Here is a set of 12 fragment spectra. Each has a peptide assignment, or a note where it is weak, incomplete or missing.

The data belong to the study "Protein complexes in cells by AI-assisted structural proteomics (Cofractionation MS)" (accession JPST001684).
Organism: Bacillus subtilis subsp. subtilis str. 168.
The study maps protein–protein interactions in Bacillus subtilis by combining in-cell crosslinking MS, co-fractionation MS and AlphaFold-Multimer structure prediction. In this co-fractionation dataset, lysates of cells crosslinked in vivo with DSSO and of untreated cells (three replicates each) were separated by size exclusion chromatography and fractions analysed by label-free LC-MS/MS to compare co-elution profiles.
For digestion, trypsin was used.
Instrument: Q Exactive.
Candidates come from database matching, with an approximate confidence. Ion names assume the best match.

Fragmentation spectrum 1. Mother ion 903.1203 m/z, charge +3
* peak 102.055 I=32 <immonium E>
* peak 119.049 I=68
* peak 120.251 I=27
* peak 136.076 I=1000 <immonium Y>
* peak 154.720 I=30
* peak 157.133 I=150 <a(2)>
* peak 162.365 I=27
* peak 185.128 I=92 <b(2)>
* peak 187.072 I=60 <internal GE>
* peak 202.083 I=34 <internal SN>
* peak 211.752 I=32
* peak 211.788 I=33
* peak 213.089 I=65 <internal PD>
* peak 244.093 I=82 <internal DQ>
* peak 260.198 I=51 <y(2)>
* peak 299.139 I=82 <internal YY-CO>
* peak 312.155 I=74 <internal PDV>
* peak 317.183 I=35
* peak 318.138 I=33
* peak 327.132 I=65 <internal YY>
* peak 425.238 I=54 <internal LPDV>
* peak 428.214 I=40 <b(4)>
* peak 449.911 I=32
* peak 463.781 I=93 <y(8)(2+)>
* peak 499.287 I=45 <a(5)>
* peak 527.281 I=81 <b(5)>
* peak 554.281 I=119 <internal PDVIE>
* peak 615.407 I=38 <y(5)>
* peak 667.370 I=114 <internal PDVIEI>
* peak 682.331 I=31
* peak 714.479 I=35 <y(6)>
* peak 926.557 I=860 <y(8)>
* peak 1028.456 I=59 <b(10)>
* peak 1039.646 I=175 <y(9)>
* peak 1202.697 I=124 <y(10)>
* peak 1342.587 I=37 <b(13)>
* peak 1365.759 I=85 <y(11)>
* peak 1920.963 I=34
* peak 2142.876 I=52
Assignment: AIDQVSNDNAQGEYYLPDVIEILK 90%
Molecular formula: C120H187N29O42; Error: +0.1 ppm; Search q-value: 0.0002; Organism: Bacillus subtilis

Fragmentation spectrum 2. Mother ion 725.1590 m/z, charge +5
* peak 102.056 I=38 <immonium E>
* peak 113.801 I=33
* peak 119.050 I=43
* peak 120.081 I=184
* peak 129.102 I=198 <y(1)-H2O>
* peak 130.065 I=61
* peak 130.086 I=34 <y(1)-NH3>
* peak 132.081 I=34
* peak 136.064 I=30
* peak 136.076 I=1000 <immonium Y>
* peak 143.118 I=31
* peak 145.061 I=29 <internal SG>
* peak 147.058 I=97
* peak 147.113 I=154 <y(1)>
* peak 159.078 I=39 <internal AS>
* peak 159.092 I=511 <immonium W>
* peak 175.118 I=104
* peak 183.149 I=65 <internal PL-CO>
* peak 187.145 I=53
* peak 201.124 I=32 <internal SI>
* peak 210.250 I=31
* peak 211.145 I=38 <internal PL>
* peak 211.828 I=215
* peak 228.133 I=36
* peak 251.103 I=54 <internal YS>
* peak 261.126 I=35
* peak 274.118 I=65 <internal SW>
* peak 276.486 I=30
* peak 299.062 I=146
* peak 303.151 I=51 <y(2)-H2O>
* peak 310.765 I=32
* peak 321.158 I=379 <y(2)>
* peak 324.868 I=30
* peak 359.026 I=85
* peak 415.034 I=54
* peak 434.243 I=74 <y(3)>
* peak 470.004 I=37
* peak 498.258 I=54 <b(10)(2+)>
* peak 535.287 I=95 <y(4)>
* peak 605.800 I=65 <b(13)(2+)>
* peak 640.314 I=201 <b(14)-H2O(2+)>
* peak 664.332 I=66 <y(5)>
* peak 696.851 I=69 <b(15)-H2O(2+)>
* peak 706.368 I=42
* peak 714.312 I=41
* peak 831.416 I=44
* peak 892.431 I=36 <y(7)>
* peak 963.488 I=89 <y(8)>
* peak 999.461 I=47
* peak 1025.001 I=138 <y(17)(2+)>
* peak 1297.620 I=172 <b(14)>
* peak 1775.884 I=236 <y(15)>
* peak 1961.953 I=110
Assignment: KYNGGGHPLASGASIYSWDEADRILADLETLC[+71.0371]K 90%
Organism: Bacillus subtilis

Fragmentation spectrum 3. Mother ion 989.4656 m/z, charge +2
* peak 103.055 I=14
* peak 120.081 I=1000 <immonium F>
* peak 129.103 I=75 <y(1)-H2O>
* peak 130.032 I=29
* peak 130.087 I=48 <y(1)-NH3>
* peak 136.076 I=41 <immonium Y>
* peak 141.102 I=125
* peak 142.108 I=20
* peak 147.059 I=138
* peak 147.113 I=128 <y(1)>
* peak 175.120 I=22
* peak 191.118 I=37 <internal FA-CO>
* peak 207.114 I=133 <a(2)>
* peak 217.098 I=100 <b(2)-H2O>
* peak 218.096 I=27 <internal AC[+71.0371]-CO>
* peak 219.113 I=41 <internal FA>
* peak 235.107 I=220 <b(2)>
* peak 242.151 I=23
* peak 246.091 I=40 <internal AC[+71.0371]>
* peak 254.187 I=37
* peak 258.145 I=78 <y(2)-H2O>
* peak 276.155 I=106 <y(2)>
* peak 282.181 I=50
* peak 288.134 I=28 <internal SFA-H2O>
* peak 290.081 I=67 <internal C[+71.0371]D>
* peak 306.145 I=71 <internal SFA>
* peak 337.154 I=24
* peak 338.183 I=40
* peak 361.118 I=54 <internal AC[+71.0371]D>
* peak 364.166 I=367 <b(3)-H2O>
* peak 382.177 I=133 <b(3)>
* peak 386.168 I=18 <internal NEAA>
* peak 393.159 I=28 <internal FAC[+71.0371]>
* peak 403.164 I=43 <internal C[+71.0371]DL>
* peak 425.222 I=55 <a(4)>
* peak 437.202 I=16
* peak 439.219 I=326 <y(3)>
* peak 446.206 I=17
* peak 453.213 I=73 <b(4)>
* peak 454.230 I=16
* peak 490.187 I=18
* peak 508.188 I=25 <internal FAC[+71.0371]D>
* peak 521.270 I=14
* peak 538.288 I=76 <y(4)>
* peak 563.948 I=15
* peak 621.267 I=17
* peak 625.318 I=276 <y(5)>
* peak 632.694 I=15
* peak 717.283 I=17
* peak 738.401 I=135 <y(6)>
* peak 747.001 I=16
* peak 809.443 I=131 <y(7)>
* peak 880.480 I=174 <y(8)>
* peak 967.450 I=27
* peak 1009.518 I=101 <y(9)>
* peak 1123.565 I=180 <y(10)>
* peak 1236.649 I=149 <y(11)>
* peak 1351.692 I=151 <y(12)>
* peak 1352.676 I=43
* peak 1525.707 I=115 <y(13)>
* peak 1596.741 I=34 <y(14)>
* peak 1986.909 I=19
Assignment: FSFAC[+71.0371]DLNEAALSVYEK 90%
Organism: Bacillus subtilis

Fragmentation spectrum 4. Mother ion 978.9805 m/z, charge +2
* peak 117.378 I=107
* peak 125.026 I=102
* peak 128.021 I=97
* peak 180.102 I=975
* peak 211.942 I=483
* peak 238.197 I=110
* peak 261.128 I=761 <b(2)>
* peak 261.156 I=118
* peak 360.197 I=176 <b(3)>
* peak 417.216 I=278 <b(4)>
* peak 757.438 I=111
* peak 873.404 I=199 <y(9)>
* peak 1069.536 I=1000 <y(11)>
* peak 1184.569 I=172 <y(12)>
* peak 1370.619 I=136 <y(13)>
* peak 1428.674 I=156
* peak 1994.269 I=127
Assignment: LM(ox)VGLGWDPVSSGGGFFSK 90%
Molecular formula: C90H133N21O26S; Error: +0.7 ppm; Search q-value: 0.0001; Organism: Bacillus subtilis

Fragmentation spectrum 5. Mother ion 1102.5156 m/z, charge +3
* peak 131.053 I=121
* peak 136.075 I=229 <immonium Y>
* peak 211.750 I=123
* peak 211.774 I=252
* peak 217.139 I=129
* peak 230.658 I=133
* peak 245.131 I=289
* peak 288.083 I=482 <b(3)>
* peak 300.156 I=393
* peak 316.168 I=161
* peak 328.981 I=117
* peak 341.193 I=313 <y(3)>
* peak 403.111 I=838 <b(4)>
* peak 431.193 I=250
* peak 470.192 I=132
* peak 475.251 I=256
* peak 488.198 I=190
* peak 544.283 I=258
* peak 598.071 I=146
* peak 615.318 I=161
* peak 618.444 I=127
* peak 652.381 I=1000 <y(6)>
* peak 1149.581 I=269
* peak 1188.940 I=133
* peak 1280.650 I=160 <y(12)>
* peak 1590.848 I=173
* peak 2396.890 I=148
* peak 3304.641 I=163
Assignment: DGDDIYC[+71.0371]EMPLTFAQAALGDEVEVPTLHGK 60%

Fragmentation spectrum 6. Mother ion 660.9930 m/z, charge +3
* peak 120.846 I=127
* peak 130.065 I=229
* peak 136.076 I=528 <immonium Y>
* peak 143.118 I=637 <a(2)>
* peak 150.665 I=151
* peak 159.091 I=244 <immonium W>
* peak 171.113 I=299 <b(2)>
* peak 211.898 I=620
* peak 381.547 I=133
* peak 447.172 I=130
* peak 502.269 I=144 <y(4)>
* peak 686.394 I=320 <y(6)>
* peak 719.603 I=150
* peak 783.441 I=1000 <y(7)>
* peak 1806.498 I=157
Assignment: GLEFMGVYWDPALNNVR 90%
Molecular formula: C91H133N23O25S; Error: +0.4 ppm; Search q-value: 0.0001; Organism: Bacillus subtilis

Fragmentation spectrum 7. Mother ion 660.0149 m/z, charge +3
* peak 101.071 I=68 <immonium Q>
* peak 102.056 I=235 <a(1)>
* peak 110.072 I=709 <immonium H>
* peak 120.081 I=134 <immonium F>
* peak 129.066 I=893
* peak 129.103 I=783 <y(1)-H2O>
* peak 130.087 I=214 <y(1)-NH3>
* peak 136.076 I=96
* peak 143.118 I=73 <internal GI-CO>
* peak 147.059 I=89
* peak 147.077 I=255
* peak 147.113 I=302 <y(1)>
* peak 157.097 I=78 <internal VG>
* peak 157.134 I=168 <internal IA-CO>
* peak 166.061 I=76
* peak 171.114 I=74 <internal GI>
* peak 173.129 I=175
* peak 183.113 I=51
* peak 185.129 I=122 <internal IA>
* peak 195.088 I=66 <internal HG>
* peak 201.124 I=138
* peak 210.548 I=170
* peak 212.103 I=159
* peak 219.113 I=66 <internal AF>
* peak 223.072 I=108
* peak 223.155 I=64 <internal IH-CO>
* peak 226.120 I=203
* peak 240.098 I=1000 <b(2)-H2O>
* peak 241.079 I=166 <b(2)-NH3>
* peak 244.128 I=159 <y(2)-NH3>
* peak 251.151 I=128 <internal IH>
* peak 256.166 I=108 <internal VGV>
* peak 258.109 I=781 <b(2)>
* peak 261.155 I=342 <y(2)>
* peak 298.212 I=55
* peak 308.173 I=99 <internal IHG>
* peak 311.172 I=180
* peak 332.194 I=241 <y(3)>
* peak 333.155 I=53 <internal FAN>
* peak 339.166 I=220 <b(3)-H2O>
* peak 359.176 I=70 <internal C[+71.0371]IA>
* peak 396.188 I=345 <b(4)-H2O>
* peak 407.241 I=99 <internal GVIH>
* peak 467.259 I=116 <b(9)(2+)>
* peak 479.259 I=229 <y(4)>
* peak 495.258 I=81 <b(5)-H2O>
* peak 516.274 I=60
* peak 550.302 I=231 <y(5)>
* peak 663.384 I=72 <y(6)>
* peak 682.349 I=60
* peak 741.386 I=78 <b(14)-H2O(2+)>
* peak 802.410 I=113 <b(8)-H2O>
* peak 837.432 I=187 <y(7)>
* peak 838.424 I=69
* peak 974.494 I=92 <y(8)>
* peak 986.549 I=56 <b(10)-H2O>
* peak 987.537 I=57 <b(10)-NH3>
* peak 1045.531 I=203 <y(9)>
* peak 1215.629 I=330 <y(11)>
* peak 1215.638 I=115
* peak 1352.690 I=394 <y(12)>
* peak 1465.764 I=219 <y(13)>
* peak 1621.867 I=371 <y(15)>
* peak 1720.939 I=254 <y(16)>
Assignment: EQVGVIHGIAHC[+71.0371]IAFANK 90%
Organism: Bacillus subtilis

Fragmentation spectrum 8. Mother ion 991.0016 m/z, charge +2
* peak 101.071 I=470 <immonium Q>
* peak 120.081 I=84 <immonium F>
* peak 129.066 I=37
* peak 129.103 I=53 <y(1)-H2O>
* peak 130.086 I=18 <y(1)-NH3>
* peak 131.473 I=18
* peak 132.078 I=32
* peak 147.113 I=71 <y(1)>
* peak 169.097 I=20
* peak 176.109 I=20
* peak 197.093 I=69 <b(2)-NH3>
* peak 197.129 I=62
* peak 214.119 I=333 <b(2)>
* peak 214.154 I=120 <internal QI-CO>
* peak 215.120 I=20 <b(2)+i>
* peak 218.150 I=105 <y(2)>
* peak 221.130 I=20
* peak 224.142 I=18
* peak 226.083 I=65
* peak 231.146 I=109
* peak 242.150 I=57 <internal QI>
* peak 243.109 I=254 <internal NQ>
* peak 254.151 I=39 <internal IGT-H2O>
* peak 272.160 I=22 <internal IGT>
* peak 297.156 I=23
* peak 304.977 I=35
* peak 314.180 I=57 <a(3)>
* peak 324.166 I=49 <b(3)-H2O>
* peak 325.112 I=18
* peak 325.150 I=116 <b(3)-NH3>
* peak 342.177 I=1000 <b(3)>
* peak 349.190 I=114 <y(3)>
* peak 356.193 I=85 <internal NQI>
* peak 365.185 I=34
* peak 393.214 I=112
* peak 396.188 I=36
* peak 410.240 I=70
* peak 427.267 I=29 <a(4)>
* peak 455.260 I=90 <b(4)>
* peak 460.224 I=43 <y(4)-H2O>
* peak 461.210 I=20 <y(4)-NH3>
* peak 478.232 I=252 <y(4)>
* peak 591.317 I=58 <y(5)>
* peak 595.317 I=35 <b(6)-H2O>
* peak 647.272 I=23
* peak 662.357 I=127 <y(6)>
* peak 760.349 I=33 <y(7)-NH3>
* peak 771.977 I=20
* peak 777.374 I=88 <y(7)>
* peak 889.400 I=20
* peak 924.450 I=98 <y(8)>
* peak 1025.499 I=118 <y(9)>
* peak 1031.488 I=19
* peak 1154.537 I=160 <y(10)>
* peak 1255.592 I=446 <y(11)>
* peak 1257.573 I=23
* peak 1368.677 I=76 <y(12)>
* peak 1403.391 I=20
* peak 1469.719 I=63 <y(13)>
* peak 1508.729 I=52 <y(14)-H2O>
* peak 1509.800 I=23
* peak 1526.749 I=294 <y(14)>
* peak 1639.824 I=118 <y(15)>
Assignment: VNQIGTLTETFDAIEMAK 99%
Molecular formula: C86H141N21O30S; Error: +0.6 ppm; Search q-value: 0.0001; Organism: Bacillus subtilis

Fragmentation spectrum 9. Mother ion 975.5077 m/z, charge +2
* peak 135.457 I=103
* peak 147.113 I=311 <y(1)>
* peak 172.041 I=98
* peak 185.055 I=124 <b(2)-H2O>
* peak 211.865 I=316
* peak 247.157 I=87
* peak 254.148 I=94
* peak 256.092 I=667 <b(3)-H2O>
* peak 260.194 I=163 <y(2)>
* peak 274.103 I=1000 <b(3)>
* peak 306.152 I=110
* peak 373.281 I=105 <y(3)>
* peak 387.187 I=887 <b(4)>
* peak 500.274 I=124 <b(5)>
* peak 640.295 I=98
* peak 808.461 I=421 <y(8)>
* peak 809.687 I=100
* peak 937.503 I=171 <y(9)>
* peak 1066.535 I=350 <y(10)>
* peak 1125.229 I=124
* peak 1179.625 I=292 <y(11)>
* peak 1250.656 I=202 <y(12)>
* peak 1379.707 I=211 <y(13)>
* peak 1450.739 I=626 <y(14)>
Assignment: DSALIAEALEEGASGYLLK 99%
Molecular formula: C86H140N20O31; Error: +0.8 ppm; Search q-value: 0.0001; Organism: Bacillus subtilis

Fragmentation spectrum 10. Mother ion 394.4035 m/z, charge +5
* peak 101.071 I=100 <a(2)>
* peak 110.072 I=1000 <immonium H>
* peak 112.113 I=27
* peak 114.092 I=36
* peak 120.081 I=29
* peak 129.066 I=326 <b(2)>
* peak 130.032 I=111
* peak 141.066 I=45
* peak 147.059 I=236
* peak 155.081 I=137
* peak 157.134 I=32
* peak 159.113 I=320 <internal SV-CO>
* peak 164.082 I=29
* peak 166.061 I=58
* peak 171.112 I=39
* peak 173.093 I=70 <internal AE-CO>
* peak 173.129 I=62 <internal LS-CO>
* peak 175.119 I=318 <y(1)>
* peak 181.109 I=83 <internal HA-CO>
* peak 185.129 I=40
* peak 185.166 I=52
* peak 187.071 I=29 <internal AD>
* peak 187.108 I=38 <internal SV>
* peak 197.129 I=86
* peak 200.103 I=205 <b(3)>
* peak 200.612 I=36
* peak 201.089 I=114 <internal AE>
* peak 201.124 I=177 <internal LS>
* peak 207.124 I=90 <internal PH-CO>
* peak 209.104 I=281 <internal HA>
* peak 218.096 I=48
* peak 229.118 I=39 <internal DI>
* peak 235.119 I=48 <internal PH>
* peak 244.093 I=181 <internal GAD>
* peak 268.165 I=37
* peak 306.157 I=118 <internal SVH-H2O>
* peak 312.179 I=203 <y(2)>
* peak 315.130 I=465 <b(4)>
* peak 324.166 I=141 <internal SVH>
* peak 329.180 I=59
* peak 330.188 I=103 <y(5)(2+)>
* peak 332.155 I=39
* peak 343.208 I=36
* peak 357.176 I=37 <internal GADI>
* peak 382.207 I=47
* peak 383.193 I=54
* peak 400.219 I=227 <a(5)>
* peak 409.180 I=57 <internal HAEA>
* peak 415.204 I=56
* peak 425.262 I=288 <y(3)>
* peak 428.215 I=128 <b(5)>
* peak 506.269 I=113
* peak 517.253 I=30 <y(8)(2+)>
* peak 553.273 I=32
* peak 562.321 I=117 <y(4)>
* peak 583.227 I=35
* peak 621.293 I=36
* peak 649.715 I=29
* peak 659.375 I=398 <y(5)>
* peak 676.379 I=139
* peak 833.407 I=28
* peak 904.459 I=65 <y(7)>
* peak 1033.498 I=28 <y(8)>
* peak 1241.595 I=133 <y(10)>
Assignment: AGADILSVHAEAC[+71.0371]PHLHR 90%
Organism: Bacillus subtilis

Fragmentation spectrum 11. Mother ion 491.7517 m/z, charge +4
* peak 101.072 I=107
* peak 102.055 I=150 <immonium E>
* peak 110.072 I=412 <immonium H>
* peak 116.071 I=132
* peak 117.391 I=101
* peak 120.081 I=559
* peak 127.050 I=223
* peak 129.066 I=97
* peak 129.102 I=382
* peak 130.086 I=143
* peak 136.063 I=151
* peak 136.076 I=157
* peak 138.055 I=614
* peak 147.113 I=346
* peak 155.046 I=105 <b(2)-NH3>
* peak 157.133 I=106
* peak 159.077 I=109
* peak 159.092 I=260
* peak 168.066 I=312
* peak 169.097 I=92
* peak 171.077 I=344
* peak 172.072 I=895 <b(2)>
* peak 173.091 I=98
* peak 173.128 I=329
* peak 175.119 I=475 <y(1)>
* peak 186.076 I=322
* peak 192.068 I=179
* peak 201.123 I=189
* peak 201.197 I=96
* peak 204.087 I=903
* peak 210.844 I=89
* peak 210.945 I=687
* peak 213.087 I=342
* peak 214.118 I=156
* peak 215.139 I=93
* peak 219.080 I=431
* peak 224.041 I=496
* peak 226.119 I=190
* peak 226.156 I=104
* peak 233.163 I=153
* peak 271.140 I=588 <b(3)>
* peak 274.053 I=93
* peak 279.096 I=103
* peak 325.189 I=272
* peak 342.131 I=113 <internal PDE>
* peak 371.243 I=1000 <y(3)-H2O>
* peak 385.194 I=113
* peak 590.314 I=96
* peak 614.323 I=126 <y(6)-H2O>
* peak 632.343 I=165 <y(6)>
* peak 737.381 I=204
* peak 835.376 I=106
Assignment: GNVVNPDEIVASHGADTLR 90%
Molecular formula: C82H134N26O30; Error: +0.9 ppm; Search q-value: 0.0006; Organism: Bacillus subtilis

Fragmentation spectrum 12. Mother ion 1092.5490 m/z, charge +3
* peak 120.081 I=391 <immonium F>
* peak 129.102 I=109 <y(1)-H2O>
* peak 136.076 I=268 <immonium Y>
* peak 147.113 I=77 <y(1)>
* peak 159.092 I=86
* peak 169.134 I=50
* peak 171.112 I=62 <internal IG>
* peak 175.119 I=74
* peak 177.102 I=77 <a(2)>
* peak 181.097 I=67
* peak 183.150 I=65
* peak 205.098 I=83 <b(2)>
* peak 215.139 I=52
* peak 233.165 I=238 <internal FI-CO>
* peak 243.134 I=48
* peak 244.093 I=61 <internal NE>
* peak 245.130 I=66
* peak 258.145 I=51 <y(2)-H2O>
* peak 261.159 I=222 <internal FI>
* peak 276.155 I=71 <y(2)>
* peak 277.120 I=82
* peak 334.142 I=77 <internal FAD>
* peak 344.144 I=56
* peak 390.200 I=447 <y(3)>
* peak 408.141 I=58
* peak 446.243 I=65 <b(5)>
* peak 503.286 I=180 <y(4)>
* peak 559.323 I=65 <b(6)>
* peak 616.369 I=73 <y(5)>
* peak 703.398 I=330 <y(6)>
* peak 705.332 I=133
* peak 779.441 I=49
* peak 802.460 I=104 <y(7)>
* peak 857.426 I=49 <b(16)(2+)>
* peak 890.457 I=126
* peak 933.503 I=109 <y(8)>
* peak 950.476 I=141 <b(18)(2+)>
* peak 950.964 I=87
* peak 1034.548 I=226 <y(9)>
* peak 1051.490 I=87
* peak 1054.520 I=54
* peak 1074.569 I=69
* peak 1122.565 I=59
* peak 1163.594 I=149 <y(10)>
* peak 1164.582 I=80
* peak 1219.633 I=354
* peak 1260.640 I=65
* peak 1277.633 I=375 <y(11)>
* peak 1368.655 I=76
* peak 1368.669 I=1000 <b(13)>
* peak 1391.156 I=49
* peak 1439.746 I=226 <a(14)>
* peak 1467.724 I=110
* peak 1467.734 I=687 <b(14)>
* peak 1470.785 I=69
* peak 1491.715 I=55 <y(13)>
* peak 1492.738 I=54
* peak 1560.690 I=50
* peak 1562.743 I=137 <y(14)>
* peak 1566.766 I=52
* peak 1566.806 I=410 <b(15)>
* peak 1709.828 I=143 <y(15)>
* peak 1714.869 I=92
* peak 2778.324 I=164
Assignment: GFIGALLHHSGYDVVFADVNETMVSLLNEK 99%
Molecular formula: C148H227N37O45S; Error: -2.5 ppm; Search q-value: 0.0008; Organism: Bacillus subtilis